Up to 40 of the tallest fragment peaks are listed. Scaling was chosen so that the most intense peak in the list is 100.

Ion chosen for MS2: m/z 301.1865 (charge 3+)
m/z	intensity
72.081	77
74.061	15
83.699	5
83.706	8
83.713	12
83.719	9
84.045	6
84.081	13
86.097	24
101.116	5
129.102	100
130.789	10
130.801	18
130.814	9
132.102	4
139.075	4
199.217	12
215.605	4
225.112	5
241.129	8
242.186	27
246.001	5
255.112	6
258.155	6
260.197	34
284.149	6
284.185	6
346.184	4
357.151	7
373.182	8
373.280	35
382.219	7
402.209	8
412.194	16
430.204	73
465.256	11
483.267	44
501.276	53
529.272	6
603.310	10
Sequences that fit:
- TRDGVLKL (0.99)
Monoisotopic mass: 900.5393 Da
Error: -1.8 ppm
Share of listed intensity explained: 57%
Bond coverage: 6 of 7
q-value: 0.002
Protein: Cyclin-dependent kinase 9 (CDK9, P50750)
Precursor neutral mass: 900.538 Da
Order not fixed by the main ion series: T1-R2
Labelled peaks: y1 132.102, y2 260.197, y3 373.280, b2 258.155, b3 373.182, b4 430.204, b4++ 215.605, b5 529.272, y2-H2O 242.186, b2-NH3 241.129, b4-H2O 412.194, a1 74.061, a4 402.209, a5 501.276, V immonium 72.081, K-NH3 immonium 84.081, L/I immonium 86.097

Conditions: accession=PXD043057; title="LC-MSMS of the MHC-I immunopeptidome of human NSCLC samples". The biological material was derived from Homo sapiens. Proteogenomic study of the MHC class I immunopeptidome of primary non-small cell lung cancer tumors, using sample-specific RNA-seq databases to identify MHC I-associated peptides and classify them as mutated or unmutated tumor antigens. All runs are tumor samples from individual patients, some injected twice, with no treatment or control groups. Sample details: material: lung tumor tissue; clinical group: non-small cell lung carcinoma; extract: MHC class I immunoprecipitation (W6/32), eluted peptides. Data were acquired on peptides that had not been treated with a protease. Mass spectrometer used: orbitrap.